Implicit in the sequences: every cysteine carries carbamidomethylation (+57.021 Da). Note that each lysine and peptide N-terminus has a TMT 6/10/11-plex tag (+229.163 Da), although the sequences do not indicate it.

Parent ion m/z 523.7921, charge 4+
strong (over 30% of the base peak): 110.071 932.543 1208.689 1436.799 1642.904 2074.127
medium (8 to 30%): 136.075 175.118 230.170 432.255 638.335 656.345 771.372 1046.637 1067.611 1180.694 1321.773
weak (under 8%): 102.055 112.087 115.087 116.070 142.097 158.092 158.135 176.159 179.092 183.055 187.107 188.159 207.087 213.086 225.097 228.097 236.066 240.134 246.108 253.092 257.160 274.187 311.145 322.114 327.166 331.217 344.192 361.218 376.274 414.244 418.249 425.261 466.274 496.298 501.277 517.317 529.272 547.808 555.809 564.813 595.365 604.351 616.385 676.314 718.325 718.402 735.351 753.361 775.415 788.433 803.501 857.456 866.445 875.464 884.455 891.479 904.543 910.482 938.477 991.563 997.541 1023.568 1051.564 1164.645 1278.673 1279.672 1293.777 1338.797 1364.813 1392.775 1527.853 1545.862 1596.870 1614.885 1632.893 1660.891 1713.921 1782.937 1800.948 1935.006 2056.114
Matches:
1. TDKEYLLDHSASVR (very strong, 99%)
Mods: only the fixed ones
Formula: C86[13C]8H152N22[15N]2O29
Calculated mass: 2091.1366 Da
Share of listed intensity explained: 66%
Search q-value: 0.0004
Precursor neutral mass: 2091.139 Da
What each peak is: 102.055 (imm E), 110.071 (imm H), 112.087 (imm R-NH3), 136.075 (imm Y), 158.092 (y1-NH3), 175.118 (y1), 187.107 (SV internal), 207.087 (HS-H2O internal), 225.097 (HS internal), 228.097 (SAS-H2O internal), 230.170 (tag ion), 246.108 (SAS internal), 253.092 (DH internal), 257.160 (y2-NH3), 274.187 (y2), 331.217 (b1), 344.192 (y3-NH3), 361.218 (y3), 414.244 (y4-H2O), 418.249 (a2), 432.255 (y4), 501.277 (y5-H2O), 638.335 (y6-H2O), 656.345 (y6), 753.361 (y7-H2O), 771.372 (y7), 803.501 (b3), 857.456 (b11-H2O++), 866.445 (y8-H2O), 884.455 (y8), 904.543 (a4), 932.543 (b4), 997.541 (y9), 1180.694 (a6), 1208.689 (b6), 1293.777 (a7), 1321.773 (b7), 1436.799 (b8), 1632.893 (a10), 1660.891 (b10), 1713.921 (b11-H2O), 1800.948 (b12-H2O)

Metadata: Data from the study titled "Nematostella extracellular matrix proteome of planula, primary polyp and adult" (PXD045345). Derived from Nematostella vectensis. The proteins had been digested by trypsin. Analysis was carried out on Q Exactive.